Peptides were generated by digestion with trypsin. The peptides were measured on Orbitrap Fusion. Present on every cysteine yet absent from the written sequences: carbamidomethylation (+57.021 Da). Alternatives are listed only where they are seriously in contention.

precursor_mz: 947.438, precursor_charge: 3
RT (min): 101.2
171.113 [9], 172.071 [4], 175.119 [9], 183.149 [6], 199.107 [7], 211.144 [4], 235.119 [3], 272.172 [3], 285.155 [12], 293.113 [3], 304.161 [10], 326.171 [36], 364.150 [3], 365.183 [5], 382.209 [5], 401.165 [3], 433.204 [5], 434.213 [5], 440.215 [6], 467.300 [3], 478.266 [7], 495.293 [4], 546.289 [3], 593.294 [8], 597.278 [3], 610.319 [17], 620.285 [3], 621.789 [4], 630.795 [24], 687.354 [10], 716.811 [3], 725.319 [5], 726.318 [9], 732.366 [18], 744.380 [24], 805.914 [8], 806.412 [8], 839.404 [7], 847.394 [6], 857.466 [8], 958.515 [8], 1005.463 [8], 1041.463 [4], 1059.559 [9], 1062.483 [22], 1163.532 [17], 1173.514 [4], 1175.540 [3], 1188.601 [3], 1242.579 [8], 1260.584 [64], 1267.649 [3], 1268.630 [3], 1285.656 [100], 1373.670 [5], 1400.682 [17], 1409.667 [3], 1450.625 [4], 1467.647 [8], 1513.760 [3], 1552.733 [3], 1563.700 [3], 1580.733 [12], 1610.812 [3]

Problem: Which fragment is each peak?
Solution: 172.071 = b2; 175.119 = y1; 304.161 = y2; 326.171 = int(DLP); 364.150 = int(AYE); 401.165 = int(PTSD); 433.204 = y3; 434.213 = int(PHGAA); 546.289 = y4; 597.278 = int(PHGAAY); 621.789 = y11-18^2; 630.795 = y11^2; 732.366 = y5; 847.394 = y6; 1005.463 = y8; 1062.483 = y9; 1163.532 = y10; 1175.540 = b13; 1242.579 = y11-18; 1260.584 = y11; 1373.670 = y12; 1450.625 = b15-17; 1467.647 = b15; 1552.733 = a16; 1563.700 = b16-17; 1580.733 = b16

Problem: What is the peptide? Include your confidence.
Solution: GNGPTSDLPHGAAYELPTGGTDWIEER
Match confidence: 99%
Probably mixed in: LGNPLDPETTIGPMANVR, 2+, precursor 947.99. Ions: 171.113 = b2; 285.155 = b3; 382.209 = b4; 495.293 = b5; 610.319 = b6; 744.380 = y7; 857.466 = y8; 958.515 = y9; 1059.559 = y10; 1188.601 = y11; 1285.656 = y12; 1400.682 = y13; 1513.760 = y14; 1610.812 = y15